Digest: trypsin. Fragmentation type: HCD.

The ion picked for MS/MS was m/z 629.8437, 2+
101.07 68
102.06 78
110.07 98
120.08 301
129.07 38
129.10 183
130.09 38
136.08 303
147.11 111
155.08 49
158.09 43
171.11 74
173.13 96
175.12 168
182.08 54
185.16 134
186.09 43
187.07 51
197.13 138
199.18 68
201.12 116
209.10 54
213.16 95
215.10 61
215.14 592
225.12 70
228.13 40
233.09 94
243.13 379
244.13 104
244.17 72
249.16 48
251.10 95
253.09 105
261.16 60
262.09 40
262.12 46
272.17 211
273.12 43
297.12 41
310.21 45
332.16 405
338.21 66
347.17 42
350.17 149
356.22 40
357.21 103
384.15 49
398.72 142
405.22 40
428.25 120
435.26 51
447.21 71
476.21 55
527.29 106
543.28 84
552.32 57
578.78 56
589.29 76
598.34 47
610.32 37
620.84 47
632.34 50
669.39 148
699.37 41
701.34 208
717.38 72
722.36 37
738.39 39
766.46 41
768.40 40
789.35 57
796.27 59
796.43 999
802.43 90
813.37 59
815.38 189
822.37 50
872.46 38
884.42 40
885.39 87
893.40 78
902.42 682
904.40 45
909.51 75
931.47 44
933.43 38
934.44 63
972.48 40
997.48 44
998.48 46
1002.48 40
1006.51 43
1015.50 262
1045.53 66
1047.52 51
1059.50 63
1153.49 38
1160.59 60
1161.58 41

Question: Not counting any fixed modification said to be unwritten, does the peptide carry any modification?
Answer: Nope.

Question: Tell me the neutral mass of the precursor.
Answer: 1257.673 Da, found by subtracting 1.00728 from the m/z and multiplying the difference by 2.

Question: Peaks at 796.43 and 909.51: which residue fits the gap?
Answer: Measured gap 113.08 versus residue mass 113.08: a match to leucine or isoleucine (L/I).

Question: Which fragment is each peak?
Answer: 175.12 (y1+) | 527.29 (y5+) | 598.34 (y6+) | 699.37 (y7+) | 796.43 (y8+) | 398.72 (y8++) | 909.51 (y9+) | 251.10 (b2+) | 350.17 (b3+) | 158.09 (y1-NH3+) | 233.09 (b2-H2O+) | 332.16 (b3-H2O+) | 620.84 (prec-H2O++) | 310.21 (int(VIP)) | 136.08 (imm(Y))

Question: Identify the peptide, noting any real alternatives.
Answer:
1. YSVIPTAPPSAR [99%]

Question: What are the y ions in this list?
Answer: y1, y5, y6, y7, y8 and y9.

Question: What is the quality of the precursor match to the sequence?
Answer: The error is +0.9 ppm, given a calculated m/z of 629.8431.

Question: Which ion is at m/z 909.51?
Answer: The peak at m/z 909.51 is assigned to y9+, which represents the last 9 residues (IPTAPPSAR), charge 1+.